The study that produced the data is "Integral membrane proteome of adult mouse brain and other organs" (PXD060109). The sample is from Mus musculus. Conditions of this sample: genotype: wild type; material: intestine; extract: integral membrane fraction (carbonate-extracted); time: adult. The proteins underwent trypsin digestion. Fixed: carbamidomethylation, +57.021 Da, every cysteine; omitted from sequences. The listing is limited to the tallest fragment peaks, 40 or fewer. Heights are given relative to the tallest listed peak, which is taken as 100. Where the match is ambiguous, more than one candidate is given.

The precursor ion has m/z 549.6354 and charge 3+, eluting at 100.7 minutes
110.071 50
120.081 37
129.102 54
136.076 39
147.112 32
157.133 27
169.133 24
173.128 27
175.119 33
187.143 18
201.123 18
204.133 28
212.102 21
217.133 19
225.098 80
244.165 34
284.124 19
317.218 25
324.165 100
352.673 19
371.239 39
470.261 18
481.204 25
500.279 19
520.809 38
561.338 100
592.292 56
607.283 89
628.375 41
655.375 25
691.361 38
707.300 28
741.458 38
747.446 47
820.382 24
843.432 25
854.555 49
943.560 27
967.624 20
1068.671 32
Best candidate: SHVPGEPPVSVPFLGK
Match confidence: 0.99
Modified residues: none
Elemental formula: C77H119N19O21
Theoretical neutral mass: 1645.8828 Da
Precursor mass error: +1.0 ppm
Matched intensity: 50%
Bonds covered: 9 of 15
Protein's organism: Mus musculus
Stretches of unproven order: S1-H2, P4-E6, P8-V9, S10-V11, P12-F13
Peak identities: [(561.338, "y5"), (324.165, "b3"), (607.283, "b6"), (225.098, "b2"), (129.102, "y1-H2O"), (110.071, "imm(H)"), (747.446, "y7"), (520.809, "y10(2+)"), (120.081, "imm(F)"), (147.112, "y1"), (204.133, "y2"), (943.560, "y9"), (317.218, "y3"), (284.124, "internal-PGE"), (352.673, "b7(2+)")]
Probably co-isolated: IPEHDLDPNVTIILKEPVR [z=4] - y1 175.119, y3 371.239, y4 500.279, y5 628.375, y6 741.458, b7 820.382, y8 967.624, y9 1068.671